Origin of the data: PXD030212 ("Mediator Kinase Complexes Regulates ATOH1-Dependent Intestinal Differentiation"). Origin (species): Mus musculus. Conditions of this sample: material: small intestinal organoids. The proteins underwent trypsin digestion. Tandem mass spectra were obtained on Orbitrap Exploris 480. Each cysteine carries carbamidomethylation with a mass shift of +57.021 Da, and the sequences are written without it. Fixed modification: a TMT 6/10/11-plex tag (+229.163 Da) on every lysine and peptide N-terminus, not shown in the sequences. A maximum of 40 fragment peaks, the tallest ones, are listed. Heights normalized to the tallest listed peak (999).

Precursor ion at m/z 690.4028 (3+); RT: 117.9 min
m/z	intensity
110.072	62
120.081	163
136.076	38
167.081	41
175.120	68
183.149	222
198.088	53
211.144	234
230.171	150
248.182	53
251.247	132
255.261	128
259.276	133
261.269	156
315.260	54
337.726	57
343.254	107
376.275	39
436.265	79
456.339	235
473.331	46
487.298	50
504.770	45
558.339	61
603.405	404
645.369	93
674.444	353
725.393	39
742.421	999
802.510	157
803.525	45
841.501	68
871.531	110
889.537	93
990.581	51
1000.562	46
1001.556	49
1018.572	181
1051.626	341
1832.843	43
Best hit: ILFAQSEPLVPSAGALAR [confident]
Explained intensity: 78% | Species: Mus musculus | Measured neutral mass: 2068.187 Da | Residues the ladder does not order: P8-V10, G14-A17
Explained peaks: 120.08 -> Imm-F, 175.12 -> y1, 183.15 -> int(PL-CO), 211.14 -> int(PL), 230.17 -> whole tag, 315.26 -> a1, 343.25 -> b1, 456.34 -> b2, 487.30 -> y5, 558.34 -> y6, 603.41 -> b3, 645.37 -> y7, 674.44 -> b4, 725.39 -> y8-NH3, 742.42 -> y8, 802.51 -> b5, 871.53 -> b6-H2O, 889.54 -> b6, 990.58 -> a7, 1000.56 -> b7-H2O, 1001.56 -> b7-NH3, 1018.57 -> b7, 1051.63 -> y11